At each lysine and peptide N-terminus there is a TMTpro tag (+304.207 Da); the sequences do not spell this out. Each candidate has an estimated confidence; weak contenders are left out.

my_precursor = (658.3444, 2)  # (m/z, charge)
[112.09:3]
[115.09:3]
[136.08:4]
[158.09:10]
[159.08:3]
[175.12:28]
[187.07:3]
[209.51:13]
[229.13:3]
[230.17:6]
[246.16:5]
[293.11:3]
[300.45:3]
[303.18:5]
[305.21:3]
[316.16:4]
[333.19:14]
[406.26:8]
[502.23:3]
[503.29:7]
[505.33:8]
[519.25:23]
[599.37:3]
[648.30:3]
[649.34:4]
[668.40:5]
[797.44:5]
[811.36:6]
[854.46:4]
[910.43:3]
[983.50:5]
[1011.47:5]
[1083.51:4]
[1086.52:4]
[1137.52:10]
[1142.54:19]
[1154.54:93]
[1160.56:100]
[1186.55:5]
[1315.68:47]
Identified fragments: y1 +R = 175.12, y2 +A = 246.16, y3 +S = 333.19, y5 +GE = 519.25, y6 +E = 648.30, y7 +Y = 811.36, y8 +V = 910.43, b1 +T = 406.26, b2 +V = 505.33, b3 +Y = 668.40, b4 +E = 797.44, b5 +G = 854.46, b6 +E = 983.50, y1-NH3 = 158.09, y2-NH3 = 229.13, y3-NH3 = 316.16, y5-NH3 = 502.23, prec-H2O 2+ = 649.34, prec = 1315.68, immonium R-NH3 = 112.09, immonium Y = 136.08, whole tag = 305.21
Shortlist:
- TVYEGESAR 99%
Monoisotopic mass: 1314.6740 Da | Mass error: +0.2 ppm | Backbone bonds with an ion: 8 of 8 | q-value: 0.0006 | Species: Homo sapiens

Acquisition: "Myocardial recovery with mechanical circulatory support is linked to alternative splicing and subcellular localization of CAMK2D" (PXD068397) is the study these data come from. The sample is from Homo sapiens. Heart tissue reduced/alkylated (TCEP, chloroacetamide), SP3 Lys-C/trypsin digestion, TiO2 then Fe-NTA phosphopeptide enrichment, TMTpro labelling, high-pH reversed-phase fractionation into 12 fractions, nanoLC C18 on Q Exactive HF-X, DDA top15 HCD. Peptides were generated by digestion with trypsin. Measured on Q Exactive HF-X. Fragment peaks have been charge-reduced to 1+ wherever their charge could be determined.